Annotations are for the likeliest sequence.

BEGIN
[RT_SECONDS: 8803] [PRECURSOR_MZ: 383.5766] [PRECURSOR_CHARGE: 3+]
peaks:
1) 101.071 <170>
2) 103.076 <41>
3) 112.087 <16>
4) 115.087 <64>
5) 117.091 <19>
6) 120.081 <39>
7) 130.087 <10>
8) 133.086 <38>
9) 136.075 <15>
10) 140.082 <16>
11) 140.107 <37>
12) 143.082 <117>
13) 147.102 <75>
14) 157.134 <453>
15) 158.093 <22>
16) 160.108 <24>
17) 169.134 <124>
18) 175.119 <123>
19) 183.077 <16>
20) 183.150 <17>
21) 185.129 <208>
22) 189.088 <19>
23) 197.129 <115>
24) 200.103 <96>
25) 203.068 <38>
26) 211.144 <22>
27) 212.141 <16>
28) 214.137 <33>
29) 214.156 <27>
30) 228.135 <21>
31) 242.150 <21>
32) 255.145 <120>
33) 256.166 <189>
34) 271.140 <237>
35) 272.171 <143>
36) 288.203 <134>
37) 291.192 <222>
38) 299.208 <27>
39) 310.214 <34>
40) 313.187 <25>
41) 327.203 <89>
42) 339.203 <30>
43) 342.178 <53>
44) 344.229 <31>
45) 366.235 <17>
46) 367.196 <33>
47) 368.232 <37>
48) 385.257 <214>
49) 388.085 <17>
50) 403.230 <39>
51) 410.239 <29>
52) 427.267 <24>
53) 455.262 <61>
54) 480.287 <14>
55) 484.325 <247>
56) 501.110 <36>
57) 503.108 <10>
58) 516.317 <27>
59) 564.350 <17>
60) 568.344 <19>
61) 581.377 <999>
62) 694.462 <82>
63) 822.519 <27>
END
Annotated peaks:
mz,ion
101.071,Imm-Q
112.087,Imm-R-NH3
115.087,internal-AA-CO
143.082,internal-AA
157.134,a2+
158.093,y1-NH3+
169.134,internal-PV-CO
175.119,y1+
183.150,internal-LP-CO
185.129,b2+
197.129,internal-PV
200.103,internal-AQ
211.144,internal-LP
214.156,internal-QL-CO
242.150,internal-QL
255.145,y2-NH3+
256.166,b3+
271.140,internal-AAQ
272.171,y2+
291.192,y5++
299.208,a4+
310.214,internal-LPV
313.187,internal-AQL
327.203,b4+
339.203,internal-QLP
368.232,y3-NH3+
385.257,y3+
410.239,internal-AQLP
427.267,a5+
455.262,b5+
484.325,y4+
564.350,y5-NH3+
568.344,b6+
581.377,y5+
694.462,y6+
822.519,y7+
Putative peptide: ALAAQLPVLPR (99%)
PTMs: none
Chemical formula: C53H93N15O13
Precursor error: +0.2 ppm
Matched intensity: 84%
Cleavages seen: 9 of 10
From protein: Oxaloacetate tautomerase FAHD2A, mitochondrial (FAHD2A, Q96GK7)
Position in protein: 83-93
Organism: Homo sapiens

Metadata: The sample is from Homo sapiens. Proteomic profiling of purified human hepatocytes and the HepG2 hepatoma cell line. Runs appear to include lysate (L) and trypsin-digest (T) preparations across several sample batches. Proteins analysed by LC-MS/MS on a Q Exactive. Conditions of this sample: method: Q Exactive, LC-MS/MS. Digested with trypsin. MS2 fragmentation method: HCD.